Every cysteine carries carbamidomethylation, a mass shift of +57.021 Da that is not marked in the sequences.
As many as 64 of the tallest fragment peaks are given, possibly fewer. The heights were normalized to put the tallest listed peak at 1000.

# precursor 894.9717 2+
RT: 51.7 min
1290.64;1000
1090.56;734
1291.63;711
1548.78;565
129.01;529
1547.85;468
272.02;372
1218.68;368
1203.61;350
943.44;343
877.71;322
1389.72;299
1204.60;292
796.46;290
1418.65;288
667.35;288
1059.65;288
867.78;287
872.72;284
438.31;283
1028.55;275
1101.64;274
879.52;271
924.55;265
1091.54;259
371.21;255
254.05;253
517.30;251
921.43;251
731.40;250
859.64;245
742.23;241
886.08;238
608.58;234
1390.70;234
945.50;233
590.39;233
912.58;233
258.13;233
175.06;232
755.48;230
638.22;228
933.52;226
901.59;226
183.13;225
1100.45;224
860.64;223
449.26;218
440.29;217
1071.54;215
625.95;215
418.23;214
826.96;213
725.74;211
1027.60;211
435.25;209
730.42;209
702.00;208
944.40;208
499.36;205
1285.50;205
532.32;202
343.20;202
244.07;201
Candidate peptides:
1. KISAVSIFFETMPYR (0.99)
PTMs: none
Mass error: +0.5 ppm
Matched intensity: 36%
Backbone bonds with an ion: 10 of 14
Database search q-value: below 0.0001
Neutral mass: 1787.929 Da
Annotation:
- y1+ +R, 175.06
- y3+ +PY, 435.25
- y5+ +TM, 667.35
- y6+ +E, 796.46
- y7+ +F, 943.44
- y8+ +F, 1090.56
- y9+ +I, 1203.61
- y10+ +S, 1290.64
- y11+ +V, 1389.72
- y13+ +SA, 1547.85
- b5+, 499.36
- y3-NH3+, 418.23
- p-H2O++, 886.08
- y7+ iso1, 944.40
- y8+ iso1, 1091.54
- y9+ iso1, 1204.60
- y10+ iso1, 1291.63
- y11+ iso1, 1390.70

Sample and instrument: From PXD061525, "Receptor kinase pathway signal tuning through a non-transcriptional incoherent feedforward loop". The sample originates from Arabidopsis thaliana. Sample details: treatment: CLE45 peptide; material: roots; dose: 20 nM; time: 3 h treatment; extract: anti-GFP immunoprecipitate, gel lane 15-250 kDa. The peptides result from digestion with trypsin. Instrument: Orbitrap Fusion. Expect fragment mass errors of up to 0.5 m/z.